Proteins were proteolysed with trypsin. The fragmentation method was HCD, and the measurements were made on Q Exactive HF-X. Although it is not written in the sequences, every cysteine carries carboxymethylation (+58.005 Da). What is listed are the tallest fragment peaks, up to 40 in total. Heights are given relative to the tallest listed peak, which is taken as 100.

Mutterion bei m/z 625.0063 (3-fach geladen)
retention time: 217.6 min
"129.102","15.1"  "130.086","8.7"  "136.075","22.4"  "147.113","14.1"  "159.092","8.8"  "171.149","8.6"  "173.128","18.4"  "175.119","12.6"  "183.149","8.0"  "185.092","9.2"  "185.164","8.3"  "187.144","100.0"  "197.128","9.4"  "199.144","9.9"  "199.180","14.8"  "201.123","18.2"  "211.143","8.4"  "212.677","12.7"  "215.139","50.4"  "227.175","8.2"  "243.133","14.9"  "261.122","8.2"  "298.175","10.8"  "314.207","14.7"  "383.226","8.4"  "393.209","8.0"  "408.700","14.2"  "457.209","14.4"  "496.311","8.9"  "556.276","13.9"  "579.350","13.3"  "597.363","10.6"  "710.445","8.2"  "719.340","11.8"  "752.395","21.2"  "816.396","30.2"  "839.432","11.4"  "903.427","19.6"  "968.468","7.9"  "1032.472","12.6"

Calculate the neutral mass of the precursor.
Multiplying (m/z − 1.00728) by 3 gives a neutral mass of 1871.997 Da.

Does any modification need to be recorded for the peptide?
Yes. Modification(s): oxidation on M14.

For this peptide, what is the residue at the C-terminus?
K, lysine.

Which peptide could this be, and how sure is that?
TIVVTTILESPYVM[+15.9949]YK
Match confidence: 99%

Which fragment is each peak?
| m/z | ion |
|---|---|
| 129.102 | y1-H2O |
| 130.086 | y1-NH3 |
| 136.075 | imm(Y) |
| 147.113 | y1 |
| 171.149 | VV-CO internal |
| 173.128 | VT-CO internal |
| 185.092 | SP internal |
| 187.144 | a2 |
| 197.128 | b2-H2O |
| 199.144 | VV internal |
| 199.180 | IL-CO internal |
| 201.123 | VT internal |
| 215.139 | b2 |
| 227.175 | IL internal |
| 243.133 | LE internal |
| 261.122 | PY internal |
| 314.207 | b3 |
| 408.700 | y6^2+ |
| 457.209 | y3 |
| 496.311 | b5-H2O |
| 556.276 | y4 |
| 597.363 | b6-H2O |
| 710.445 | b7-H2O |
| 719.340 | y5 |
| 752.395 | y6-CH4SO |
| 816.396 | y6 |
| 839.432 | y7-CH4SO |
| 903.427 | y7 |
| 968.468 | y8-CH4SO |
| 1032.472 | y8 |

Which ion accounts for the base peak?
m/z 187.144: a2, the first 2 residues (TI), charge 1+, minus CO.